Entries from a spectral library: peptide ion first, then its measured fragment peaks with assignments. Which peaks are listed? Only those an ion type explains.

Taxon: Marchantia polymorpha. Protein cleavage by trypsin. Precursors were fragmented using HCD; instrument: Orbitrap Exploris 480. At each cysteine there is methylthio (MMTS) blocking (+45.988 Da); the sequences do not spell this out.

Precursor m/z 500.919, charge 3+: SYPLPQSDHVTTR
(136.075,427) [imm Y]
(173.128,63) [VT-CO internal]
(175.119,105) [y1]
(183.149,548) [PL-CO internal]
(198.123,72) [PQ-CO internal]
(201.123,77) [VT internal]
(211.144,126) [PL internal]
(216.096,47) [QS internal]
(223.107,905) [a2]
(226.118,180) [PQ internal]
(251.102,65) [b2]
(377.214,83) [y3]
(428.178,50) [PQSD internal]
(463.227,76) [y8-H2O++]
(463.720,104) [y8-NH3++]
(472.233,98) [y8++]
(476.282,73) [y4]
(511.753,97) [y9-H2O++]
(520.759,1000) [y9++]
(577.300,70) [y10++]
(613.342,180) [y5]
(728.372,43) [y6]
(815.398,338) [y7]
(943.457,112) [y8]
(1040.509,253) [y9]
Confidence: almost certain

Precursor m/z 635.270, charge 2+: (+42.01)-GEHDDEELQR
(158.092,24) [y1-NH3]
(175.119,237) [y1]
(242.150,19) [LQ internal]
(249.098,62) [EH-H2O internal]
(253.093,115) [HD internal]
(267.109,51) [EH internal]
(286.150,65) [y2-NH3]
(303.177,73) [y2]
(338.145,134) [a3]
(348.129,42) [b3-H2O]
(364.124,26) [EHD-H2O internal]
(366.140,236) [b3]
(368.119,37) [HDD internal]
(382.134,19) [EHD internal]
(399.235,14) [y3-NH3]
(416.261,121) [y3]
(463.157,28) [b4-H2O]
(481.167,155) [b4]
(489.143,25) [DDEE internal]
(497.160,25) [EHDD internal]
(512.227,66) [y8-H2O++]
(521.232,595) [y8++]
(527.294,23) [y4-H2O]
(545.303,133) [y4]
(576.749,51) [y9-H2O++]
(578.184,18) [b5-H2O]
(585.753,20) [y9++]
(596.193,125) [b5]
(626.263,192) [parent-H2O++]
(656.334,43) [y5-H2O]
(674.346,289) [y5]
(697.241,18) [a6]
(725.236,77) [b6]
(772.346,21) [y6-NH3]
(789.372,410) [y6]
(836.268,37) [b7-H2O]
(854.278,144) [b7]
(886.385,49) [y7-H2O]
(887.378,46) [y7-NH3]
(904.399,1000) [y7]
(967.366,45) [b8]
(1041.457,141) [y8]
(1095.418,14) [b9]
Confidence: almost certain

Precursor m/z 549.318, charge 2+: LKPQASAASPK
(129.102,1000) [y1-H2O]
(130.086,13) [y1-NH3]
(147.113,26) [y1]
(198.123,52) [PQ-CO internal]
(225.160,26) [b2-NH3]
(226.118,149) [PQ internal]
(226.155,20) [y2-H2O]
(242.186,81) [b2]
(244.165,108) [y2]
(297.156,38) [PQA internal]
(331.197,42) [y3]
(358.169,12) [QASA internal]
(371.198,31) [y8-H2O++]
(384.186,33) [PQAS internal]
(402.233,14) [y4]
(419.723,50) [y9-H2O++]
(420.216,67) [y9-NH3++]
(428.729,445) [y9++]
(455.224,35) [PQASA internal]
(473.271,24) [y5]
(492.776,100) [y10++]
(526.261,33) [PQASAA internal]
(560.302,66) [y6]
(631.339,223) [y7]
(741.390,17) [y8-H2O]
(742.373,31) [y8-NH3]
(759.399,131) [y8]
(838.433,53) [y9-H2O]
(856.451,547) [y9]
Confidence: almost certain

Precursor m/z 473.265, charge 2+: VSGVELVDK
(129.102,523) [y1-H2O]
(130.086,270) [y1-NH3]
(147.113,613) [y1]
(159.113,585) [a2]
(169.097,129) [b2-H2O]
(187.107,312) [b2]
(226.118,141) [b3-H2O]
(244.128,143) [b3]
(262.139,301) [y2]
(361.207,271) [y3]
(585.324,155) [b6]
(603.334,290) [y5]
(759.424,595) [y7]
(846.455,1000) [y8]
Confidence: almost certain